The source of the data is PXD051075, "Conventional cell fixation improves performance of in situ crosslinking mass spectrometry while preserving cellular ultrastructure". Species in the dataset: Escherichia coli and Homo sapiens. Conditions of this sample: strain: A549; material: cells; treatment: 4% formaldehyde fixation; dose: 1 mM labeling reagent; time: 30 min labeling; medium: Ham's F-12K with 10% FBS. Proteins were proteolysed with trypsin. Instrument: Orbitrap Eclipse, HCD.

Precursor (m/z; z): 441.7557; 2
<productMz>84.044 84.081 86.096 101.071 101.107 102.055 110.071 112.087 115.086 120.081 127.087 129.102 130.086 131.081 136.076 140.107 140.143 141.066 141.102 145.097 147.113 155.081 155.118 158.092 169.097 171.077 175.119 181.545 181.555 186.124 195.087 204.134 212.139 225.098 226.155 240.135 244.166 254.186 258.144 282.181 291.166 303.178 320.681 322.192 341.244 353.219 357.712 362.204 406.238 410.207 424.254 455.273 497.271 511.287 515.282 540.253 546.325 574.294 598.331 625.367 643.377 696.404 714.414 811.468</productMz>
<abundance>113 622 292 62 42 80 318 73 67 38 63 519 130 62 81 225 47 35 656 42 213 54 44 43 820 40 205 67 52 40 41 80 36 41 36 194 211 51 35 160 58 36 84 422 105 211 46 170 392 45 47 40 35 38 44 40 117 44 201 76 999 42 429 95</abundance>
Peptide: APAPK(prop)ASGK, 90%
Modifications: propionylation on K5
Formula: C39H67N11O12
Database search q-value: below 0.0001
From protein: Large ribosomal subunit protein eL14 (RPL14, P50914)
Assignments: 147.113 = y1+, 204.134 = y2+, 291.166 = y3+, 362.204 = y4+, 546.325 = y5+, 643.377 = y6+, 322.192 = y6++, 714.414 = y7+, 357.712 = y7++, 811.468 = y8+, 406.238 = y8++, 169.097 = b2+, 240.135 = b3+, 129.102 = y1-H2O+, 130.086 = y1-NH3+, 186.124 = y2-H2O+, 625.367 = y6-H2O+, 696.404 = y7-H2O+, 141.102 = a2+, 212.139 = a3+, 254.186 = int PK(prop)-CO, 282.181 = int PK(prop), 353.219 = int APK(prop), 424.254 = int APK(prop)A, 497.271 = int PK(prop)ASG, 84.081 = immonium K-NH3, 101.107 = immonium K